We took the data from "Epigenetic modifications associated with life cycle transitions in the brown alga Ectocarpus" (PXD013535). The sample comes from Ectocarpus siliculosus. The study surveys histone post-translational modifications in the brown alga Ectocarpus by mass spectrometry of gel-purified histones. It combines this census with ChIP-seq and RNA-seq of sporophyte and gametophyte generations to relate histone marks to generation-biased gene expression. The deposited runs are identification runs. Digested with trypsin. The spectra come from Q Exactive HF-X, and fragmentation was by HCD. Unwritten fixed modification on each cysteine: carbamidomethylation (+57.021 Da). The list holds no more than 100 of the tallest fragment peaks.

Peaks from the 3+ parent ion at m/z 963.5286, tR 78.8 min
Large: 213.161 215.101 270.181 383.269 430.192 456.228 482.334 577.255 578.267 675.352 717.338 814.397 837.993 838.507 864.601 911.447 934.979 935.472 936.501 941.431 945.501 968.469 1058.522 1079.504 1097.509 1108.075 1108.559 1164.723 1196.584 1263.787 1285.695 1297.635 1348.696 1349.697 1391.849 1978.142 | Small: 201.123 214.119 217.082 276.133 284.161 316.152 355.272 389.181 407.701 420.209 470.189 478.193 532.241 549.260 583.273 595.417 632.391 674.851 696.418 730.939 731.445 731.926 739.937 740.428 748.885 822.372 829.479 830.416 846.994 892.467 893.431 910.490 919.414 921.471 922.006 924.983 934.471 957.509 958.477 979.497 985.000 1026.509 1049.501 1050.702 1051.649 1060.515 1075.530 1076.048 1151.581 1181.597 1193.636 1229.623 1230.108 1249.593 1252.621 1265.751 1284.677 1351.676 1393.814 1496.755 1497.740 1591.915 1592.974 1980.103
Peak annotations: y4 at 420.209; y5 +E at 549.260; y7 +PA at 717.338; y8 +P at 814.397; y8++ at 407.701; y9 +P at 911.447; y9++ at 456.228; y10 +G at 968.469; y11 +E at 1097.509; y12 +V at 1196.584; y13 +T at 1297.635; y15 +SL at 1497.740; b2 +VL at 213.161; b3 +G at 270.181; b4 +L at 383.269; b5 +V at 482.334; b6 +L at 595.417; b8 +LR at 864.601; b11 +GEN at 1164.723; b12 +V at 1263.787; b12++ at 632.391; b13 +Q at 1391.849; b13++ at 696.418; b14++ +S at 739.937; b16++ +LT at 846.994; b19 +VEG at 1978.142; y9-H2O at 893.431; y11-H2O at 1079.504; b14-H2O++ at 730.939; b16-H2O++ at 837.993; b16-NH3++ at 838.507; a4 at 355.272; p-H2O+++ at 957.509; internal SL at 201.123; internal NV at 214.119; b14-H2O++ 13C at 731.445
Best match: VLGLVLLRGENVQSLTVEGPPPAEDTGK [high]
PTMs: none | Chemical formula: C127H214N34O42 | Theoretical neutral mass: 2887.5655 Da | Precursor error: -0.5 ppm | Protein match: Small nuclear ribonucleoprotein-associated protein (SmB, D7G689)
Looks chimeric with: TDVNFPAGFM(+15.99)DVVQIQK (2+), giving b2 at 217.082; b3 at 316.152; b4 at 430.192; y7 at 829.479; y12 at 1348.696